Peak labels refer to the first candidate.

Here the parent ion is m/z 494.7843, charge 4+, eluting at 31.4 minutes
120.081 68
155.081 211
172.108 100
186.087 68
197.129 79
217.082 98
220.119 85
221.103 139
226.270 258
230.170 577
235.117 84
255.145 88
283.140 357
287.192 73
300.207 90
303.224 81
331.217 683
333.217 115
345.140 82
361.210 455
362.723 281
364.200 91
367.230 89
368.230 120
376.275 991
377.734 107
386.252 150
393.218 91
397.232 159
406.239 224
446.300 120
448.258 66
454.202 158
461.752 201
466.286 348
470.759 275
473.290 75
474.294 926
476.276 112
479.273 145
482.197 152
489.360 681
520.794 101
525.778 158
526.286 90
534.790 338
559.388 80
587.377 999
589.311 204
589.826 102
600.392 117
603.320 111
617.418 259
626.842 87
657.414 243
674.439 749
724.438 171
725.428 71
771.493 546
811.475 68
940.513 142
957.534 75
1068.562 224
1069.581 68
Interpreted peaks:
376.275 y1
489.360 y2
617.418 y3
674.439 y4
771.493 y5
386.252 y5^2
626.842 y9^2
361.210 b1
474.294 b2
587.377 b3
724.438 b4
362.723 b4^2
811.475 b5
406.239 b5^2
940.513 b6
470.759 b6^2
1068.562 b7
534.790 b7^2
603.320 b8^2
600.392 y3-NH3
657.414 y4-NH3
377.734 y5-NH3^2
397.232 b5-H2O^2
461.752 b6-H2O^2
525.778 b7-H2O^2
333.217 a1
446.300 a2
559.388 a3
155.081 int(PG)
186.087 int(GQ)
217.082 int(SE)
235.117 int(HP)
283.140 int(PGQ)
345.140 int(SEQ)
482.197 int(HSEQ)
230.170 tag ion
Candidates, best first:
* (tmt)-MLLHSEQHPGQLK(tmt) 0.99
Modified residues: a TMT 6/10/11-plex tag on the N-terminus and a TMT 6/10/11-plex tag on K13 | Elemental formula: C82[13C]8H148N22[15N]2O23S | Error: +0.1 ppm | Source protein: Pyrroline-5-carboxylate reductase 1, mitochondrial (PYCR1, P32322) | Position in protein: 216-228 | Taxon: Homo sapiens

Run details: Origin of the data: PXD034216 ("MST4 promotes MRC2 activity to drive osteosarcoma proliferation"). Source species: Homo sapiens. Experimental condition: strain: SaOS-2; material: osteosarcoma cells; tmt mix: MST4 overexpression and empty vector control, three replicates each. The proteins underwent trypsin digestion. Instrument: Orbitrap Fusion (fragmentation by HCD).